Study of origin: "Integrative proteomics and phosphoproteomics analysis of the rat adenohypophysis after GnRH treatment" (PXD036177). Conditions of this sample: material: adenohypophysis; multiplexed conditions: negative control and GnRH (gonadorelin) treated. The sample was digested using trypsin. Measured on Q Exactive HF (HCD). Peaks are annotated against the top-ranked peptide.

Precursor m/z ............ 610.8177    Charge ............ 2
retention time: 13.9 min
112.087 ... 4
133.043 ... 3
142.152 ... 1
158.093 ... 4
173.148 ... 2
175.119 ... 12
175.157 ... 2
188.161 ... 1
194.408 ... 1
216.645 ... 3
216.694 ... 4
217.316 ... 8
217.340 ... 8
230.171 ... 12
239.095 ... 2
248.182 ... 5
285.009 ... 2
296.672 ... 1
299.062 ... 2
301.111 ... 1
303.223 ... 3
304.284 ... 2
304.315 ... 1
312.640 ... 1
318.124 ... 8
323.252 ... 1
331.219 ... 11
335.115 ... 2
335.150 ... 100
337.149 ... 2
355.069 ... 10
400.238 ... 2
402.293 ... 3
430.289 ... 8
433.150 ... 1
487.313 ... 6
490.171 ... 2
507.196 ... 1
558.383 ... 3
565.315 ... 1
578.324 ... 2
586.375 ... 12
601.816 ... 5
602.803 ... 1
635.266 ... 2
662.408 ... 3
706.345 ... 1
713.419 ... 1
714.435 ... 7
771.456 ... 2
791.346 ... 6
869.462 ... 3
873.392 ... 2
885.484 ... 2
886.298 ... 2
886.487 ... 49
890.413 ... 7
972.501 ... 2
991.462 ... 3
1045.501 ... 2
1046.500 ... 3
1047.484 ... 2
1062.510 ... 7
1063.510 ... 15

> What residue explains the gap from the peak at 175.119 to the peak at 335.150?
It works out to 160.031, which fits cysteine (C) with carbamidomethylation (residue mass 160.031).

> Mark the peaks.
y1 = 175.119; y2 = 335.150; y4 = 507.196; y5 = 635.266; y7 = 791.346; y8 = 890.413; b1 = 331.219; b2 = 430.289; b3 = 487.313; b4 = 586.375; b5 = 714.435; b6 = 771.456; b7 = 886.487; b8 = 1046.500; y1-NH3 = 158.093; y2-NH3 = 318.124; y3-NH3 = 433.150; y4-NH3 = 490.171; y8-NH3 = 873.392; b7-NH3 = 869.462; a1 = 303.223; a2 = 402.293; a4 = 558.383; parent-H2O 2+ = 601.816; immonium R-NH3 = 112.087; immonium C(cam) = 133.043; whole tag = 230.171

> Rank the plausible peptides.
(tmt)-TVGVQGDC(cam)R
Reliability: 99%

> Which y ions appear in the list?
y1, y2, y4, y5, y7 and y8.